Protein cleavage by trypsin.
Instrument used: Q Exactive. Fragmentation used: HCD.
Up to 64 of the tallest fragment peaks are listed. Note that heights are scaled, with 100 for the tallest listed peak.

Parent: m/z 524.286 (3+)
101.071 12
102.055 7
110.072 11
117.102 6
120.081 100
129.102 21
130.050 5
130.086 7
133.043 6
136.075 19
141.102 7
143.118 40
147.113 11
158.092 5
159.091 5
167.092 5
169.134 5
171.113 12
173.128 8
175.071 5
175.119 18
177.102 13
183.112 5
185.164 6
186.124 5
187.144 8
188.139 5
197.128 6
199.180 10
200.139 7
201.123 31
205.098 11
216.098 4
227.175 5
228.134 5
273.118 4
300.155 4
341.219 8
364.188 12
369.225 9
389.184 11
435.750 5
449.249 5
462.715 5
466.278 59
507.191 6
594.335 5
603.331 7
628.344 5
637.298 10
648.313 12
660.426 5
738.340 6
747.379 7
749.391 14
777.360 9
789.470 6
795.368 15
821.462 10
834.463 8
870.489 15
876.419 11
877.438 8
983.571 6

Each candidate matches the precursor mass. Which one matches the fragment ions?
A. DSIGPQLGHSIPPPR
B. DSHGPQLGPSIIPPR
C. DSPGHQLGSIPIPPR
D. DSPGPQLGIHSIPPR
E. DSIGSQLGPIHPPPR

Option E, DSIGSQLGPIHPPPR.

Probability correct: 0.99
Fragment annotation:
175.119: y1
369.225: y3
466.278: y4
603.331: y5
870.489: y8
435.750: y8^2
983.571: y9
628.344: y12^2
158.092: y1-NH3
449.249: y4-NH3
175.071: a2
273.118: internal GSQ
101.071: immonium Q
110.072: immonium H